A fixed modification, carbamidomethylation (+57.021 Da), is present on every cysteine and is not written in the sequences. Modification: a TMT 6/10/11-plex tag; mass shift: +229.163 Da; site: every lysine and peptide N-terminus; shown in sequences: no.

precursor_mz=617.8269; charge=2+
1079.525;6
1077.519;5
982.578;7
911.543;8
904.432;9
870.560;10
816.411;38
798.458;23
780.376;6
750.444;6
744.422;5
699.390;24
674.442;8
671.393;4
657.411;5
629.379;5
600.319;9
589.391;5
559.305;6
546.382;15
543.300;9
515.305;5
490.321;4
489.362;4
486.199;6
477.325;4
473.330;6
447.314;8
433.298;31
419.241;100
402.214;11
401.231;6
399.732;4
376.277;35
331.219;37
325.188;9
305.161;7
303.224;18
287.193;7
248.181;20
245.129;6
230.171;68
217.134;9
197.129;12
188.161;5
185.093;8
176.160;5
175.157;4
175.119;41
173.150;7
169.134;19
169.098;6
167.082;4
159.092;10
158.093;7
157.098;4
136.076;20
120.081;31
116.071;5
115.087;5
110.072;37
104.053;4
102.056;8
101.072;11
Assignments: y1 175.12; y3 419.24; y7 904.43; b1 331.22; b3 515.31; b5 816.41; y1-NH3 158.09; y2-NH3 305.16; y3-H2O 401.23; y3-NH3 402.21; a1 303.22; internal PSWD 486.20; imm. F 120.08; imm. W 159.09; tag ion 230.17
Call: TPSWDPFR (prob. 0.80)

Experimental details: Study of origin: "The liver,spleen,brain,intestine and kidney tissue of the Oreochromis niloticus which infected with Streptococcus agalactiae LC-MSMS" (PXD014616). Organism(s): Oreochromis niloticus niloticus. The protein sample was treated with trypsin for digestion. For these measurements the instrument was Q Exactive and fragmentation was done by HCD.